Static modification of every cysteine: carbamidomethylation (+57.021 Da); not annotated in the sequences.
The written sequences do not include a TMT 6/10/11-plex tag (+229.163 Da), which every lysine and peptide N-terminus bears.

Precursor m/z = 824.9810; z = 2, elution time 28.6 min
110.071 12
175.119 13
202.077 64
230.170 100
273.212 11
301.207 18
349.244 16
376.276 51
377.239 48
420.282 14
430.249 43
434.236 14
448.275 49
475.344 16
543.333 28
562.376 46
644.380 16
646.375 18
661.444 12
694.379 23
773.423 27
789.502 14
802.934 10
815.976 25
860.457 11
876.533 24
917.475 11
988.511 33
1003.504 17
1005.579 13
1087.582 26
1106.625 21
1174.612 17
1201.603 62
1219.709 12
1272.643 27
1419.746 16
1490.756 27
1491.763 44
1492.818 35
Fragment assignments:
y1+ 376.276
y2+ 475.344
y3+ 562.376
y4+ 661.444
y6+ 789.502
y7+ 876.533
y8+ 1005.579
y9+ 1106.625
y10+ 1219.709
b1+ 301.207
b2+ 430.249
b3+ 543.333
b4+ 644.380
b5+ 773.423
b6+ 860.457
b7+ 917.475
b8+ 988.511
b9+ 1087.582
b10+ 1174.612
a1+ 273.212
parent-H2O++ 815.976
cleaved tag 230.170
Assignment: AELTESGAVSVK
ID confidence: 0.99
Bonds covered: 11 of 11
Measured neutral mass: 1647.947 Da
Order taken from the database: none

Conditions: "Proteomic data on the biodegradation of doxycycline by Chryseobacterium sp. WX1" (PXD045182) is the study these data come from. The analysed material came from Chryseobacterium sp. P567. Recorded for this sample: strain: WX1; material: cells; time: 24 h; medium: doxycycline degradation medium. Peptides were generated by digestion with trypsin. The fragmentation method was HCD, and the measurements were made on Orbitrap Exploris 480.